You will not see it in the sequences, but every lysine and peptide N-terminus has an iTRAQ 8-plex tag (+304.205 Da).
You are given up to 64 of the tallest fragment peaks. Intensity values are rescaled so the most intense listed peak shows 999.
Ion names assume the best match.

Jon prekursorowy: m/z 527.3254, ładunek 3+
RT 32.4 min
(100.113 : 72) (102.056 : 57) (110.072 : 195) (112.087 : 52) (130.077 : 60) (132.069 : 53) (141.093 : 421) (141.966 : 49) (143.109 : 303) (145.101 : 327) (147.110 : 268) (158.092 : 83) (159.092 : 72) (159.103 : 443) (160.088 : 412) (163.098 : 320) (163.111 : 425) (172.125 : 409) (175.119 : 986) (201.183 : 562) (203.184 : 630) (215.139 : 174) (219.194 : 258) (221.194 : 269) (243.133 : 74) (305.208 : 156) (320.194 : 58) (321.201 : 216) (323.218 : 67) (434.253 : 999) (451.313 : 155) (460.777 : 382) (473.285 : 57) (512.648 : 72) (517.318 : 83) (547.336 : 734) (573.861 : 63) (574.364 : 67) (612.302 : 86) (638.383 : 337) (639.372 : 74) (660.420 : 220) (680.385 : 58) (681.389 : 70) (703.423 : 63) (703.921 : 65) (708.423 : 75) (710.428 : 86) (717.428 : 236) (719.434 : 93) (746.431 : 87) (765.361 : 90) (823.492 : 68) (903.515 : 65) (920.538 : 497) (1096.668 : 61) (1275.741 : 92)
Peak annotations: 102.056 -> E immonium, 112.087 -> R-NH3 immonium, 158.092 -> y1-NH3, 175.119 -> y1, 434.253 -> b1, 460.777 -> y5²⁺, 517.318 -> y6²⁺, 547.336 -> b2, 573.861 -> y7²⁺, 574.364 -> y7²⁺ M+1, 660.420 -> b3, 703.423 -> b7²⁺, 703.921 -> b7²⁺ M+1, 746.431 -> internal-PTKD, 823.492 -> y4, 903.515 -> y5-NH3, 920.538 -> y5
Possible identities:
* ELLPTKDR: 0.99
Mass error: -0.7 ppm
Intensity explained: 37%
Bond coverage: 5 of 7
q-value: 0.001
Precursor neutral mass: 1578.954 Da
Residues whose order the peaks leave open: T5-D7

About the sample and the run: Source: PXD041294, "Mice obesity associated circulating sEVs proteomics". Sample conditions: organism: Mus musculus; strain: C57BL/6; material: circulating small extracellular vesicles from blood; extract: ultracentrifugation-purified small extracellular vesicles, tryptic peptides; diet: control diet and high fat diet samples mixed (iTRAQ). Peptides were generated by digestion with trypsin. The instrument in this experiment was Q Exactive.